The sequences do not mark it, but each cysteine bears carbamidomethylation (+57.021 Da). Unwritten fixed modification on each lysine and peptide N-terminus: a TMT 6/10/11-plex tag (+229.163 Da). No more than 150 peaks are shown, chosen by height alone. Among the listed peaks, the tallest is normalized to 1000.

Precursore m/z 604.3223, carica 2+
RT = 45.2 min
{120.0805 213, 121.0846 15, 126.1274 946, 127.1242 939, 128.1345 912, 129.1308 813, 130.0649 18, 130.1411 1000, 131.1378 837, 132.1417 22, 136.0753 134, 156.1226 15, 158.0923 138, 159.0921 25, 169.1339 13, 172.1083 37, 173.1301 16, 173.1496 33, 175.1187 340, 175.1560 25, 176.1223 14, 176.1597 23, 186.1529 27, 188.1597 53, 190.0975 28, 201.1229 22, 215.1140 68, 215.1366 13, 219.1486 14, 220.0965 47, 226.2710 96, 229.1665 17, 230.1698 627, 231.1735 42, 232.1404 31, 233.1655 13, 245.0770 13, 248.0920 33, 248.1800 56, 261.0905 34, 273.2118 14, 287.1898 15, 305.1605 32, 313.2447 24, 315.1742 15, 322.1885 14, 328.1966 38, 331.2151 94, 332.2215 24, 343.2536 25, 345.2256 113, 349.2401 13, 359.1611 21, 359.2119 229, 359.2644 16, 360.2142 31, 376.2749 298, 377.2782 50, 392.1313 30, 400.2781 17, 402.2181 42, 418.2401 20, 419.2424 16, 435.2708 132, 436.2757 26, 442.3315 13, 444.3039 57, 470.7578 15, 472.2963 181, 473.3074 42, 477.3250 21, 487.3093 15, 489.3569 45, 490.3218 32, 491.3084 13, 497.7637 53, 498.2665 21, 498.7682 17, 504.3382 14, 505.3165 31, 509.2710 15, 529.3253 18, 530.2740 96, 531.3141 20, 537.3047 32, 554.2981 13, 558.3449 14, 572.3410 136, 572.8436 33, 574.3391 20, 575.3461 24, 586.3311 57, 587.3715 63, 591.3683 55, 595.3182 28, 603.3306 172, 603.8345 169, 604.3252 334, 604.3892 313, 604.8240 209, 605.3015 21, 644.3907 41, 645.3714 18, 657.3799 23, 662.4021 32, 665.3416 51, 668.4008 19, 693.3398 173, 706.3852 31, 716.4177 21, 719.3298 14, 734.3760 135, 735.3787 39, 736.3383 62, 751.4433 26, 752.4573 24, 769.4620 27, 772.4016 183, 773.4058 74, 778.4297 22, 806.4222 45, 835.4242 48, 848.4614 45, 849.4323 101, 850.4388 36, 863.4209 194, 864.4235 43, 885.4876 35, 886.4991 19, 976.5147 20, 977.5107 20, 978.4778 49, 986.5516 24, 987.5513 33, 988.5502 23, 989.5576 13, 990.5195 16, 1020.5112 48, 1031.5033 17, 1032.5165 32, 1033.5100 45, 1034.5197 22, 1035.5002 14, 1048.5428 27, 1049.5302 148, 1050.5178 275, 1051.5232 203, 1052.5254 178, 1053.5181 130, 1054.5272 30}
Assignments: tag reporter (126.1274) | tag reporter (127.1242) | tag reporter (128.1345) | tag reporter (129.1308) | tag reporter (130.1411) | tag reporter (131.1378) | tag reporter iso1 (132.1417) | y1-NH3 (158.0923) | y1 (175.1187) | y1 iso1 (176.1223) | y2-NH3 (215.1140) | intact tag (230.1698) | intact tag iso1 (231.1735) | y2 (232.1404) | y3-NH3 (328.1966) | a1 (331.2151) | a1 iso1 (332.2215) | y3 (345.2256) | b1 (359.2119) | b1 iso1 (360.2142) | int MME (392.1313) | a2 (444.3039) | b2 (472.2963) | a3 (575.3461) | precursor-H2O^2+ (595.3182) | precursor^2+ (604.3252) | precursor^2+ iso1 (604.8240) | a4 (706.3852) | b4 (734.3760) | b4 iso1 (735.3787) | a5 (835.4242) | y7 (849.4323) | y7 iso1 (850.4388) | b5 (863.4209) | b5 iso1 (864.4235)
Putative IDs: {"EIMMELGR": 0.99}
Bonds covered: 6 of 7
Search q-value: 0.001
Source protein: Asparagine synthetase domain-containing protein 1 (ASNSD1, Q9NWL6)
Location: 521-528
Species: Homo sapiens

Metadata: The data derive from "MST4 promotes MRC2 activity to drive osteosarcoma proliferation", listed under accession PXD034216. The biological source of the sample is Homo sapiens. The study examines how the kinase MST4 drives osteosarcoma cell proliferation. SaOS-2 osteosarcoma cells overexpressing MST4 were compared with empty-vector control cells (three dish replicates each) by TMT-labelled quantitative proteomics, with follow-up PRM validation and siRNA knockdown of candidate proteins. Sample details: strain: SaOS-2; material: osteosarcoma cells; tmt mix: MST4 overexpression and empty vector control, three replicates each. Protein digestion was performed with trypsin. Fragmentation: HCD; instrument: Orbitrap Fusion.